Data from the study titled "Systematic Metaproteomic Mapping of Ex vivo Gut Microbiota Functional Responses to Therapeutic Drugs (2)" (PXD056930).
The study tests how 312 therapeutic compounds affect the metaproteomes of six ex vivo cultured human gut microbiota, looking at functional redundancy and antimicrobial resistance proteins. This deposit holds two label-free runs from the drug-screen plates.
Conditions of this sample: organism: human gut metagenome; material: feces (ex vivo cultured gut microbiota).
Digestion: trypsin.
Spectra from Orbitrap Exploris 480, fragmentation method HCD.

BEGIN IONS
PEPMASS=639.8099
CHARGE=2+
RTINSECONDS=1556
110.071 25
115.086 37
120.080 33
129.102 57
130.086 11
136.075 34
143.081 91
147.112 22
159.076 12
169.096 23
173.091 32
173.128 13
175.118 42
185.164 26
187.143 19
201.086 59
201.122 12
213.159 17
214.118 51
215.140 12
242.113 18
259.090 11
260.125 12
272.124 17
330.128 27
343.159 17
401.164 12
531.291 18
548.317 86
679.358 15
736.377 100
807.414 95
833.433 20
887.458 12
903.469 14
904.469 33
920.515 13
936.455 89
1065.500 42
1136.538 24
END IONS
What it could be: {"AAAEEAGMPLYR": "99%"}
PTMs: none
Molecular formula: C55H87N15O18S
Mass error: -1.7 ppm
Explained intensity: 69%
Backbone bonds with an ion: 8 of 11
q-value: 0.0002
Residues whose order the peaks leave open: P9-Y11
What each peak is: 115.086 [a2]; 136.075 [Y immonium]; 143.081 [b2]; 173.091 [AE-CO internal]; 175.118 [y1]; 201.086 [AE internal]; 214.118 [b3]; 259.090 [EE internal]; 272.124 [AAE internal]; 330.128 [AEE internal]; 343.159 [b4]; 401.164 [AAEE internal]; 531.291 [y4-NH3]; 548.317 [y4]; 679.358 [y5]; 736.377 [y6]; 807.414 [y7]; 936.455 [y8]; 1065.500 [y9]; 1136.538 [y10]